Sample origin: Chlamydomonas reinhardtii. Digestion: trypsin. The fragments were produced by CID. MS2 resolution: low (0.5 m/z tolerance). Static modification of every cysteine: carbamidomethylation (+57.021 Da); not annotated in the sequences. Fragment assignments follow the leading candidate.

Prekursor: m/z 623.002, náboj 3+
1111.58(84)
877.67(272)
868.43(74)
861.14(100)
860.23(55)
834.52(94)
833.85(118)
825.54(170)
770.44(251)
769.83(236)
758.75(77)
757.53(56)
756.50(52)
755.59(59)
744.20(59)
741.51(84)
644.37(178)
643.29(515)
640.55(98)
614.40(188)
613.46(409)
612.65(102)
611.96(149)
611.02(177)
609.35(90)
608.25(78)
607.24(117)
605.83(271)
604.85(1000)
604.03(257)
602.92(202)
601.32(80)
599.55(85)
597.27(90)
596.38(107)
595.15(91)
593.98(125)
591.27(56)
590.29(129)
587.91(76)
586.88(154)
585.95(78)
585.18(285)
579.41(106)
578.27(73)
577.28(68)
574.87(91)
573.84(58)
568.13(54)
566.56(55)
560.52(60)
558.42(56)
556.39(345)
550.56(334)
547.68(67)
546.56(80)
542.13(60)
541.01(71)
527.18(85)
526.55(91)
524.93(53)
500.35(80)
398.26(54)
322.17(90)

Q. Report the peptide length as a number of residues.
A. Residues: 19.

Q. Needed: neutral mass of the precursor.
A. 1865.984 Da, found by subtracting 1.00728 from the m/z and multiplying the difference by 3.

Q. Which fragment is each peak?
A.
* 643.29 = y6
* 322.17 = y6²⁺
* 500.35 = y10²⁺
* 741.51 = y15²⁺
* 769.83 = y16²⁺
* 833.85 = y17²⁺
* 877.67 = y18²⁺
* 1111.58 = b12
* 556.39 = b12²⁺
* 861.14 = b18²⁺
* 550.56 = y17-H2O³⁺
* 604.03 = b13-H2O²⁺
* 644.37 = y6 isotope

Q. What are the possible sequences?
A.
* ISQGAKPGEGGELPGDKVK	0.99

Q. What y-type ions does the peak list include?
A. y6, y10, y15, y16, y17 and y18.

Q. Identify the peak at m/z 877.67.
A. The ion y18²⁺ accounts for m/z 877.67: the last 18 residues (SQGAKPGEGGELPGDKVK), charge 2+.

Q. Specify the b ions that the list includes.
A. b12 and b18.